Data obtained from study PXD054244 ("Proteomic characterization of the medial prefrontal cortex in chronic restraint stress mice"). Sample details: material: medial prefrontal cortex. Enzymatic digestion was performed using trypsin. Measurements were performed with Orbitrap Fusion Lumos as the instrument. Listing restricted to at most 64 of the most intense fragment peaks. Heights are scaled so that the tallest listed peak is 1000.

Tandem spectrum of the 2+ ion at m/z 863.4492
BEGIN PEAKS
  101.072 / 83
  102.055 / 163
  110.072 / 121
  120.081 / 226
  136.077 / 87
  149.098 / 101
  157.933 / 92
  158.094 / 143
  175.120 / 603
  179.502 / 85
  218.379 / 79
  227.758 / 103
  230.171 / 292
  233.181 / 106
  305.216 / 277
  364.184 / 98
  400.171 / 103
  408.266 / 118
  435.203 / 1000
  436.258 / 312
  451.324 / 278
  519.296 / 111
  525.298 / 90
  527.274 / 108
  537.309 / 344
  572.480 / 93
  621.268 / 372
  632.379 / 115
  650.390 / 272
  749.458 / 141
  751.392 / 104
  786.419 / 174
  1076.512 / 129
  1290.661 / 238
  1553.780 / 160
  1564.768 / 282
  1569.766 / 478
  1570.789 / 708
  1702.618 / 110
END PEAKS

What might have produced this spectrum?
* (+304.21)-MTIVNLEADMER (prob. 99%)

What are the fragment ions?
immonium E 102.055
y1-NH3 158.094
y1 175.120
intact tag 305.216
a1 408.266
y3 435.203
b1 436.258
b2-H2O 519.296
b2 537.309
y5 621.268
b3-H2O 632.379
b3 650.390
b4 749.458
y9 1076.512

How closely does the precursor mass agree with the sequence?
The calculated m/z is 863.4454, so the error is +4.4 ppm.

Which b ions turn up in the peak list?
b1, b2, b3 and b4.

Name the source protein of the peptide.
Kinesin-like protein KIF21B (Kif21b, Q9QXL1), residues 932 to 943.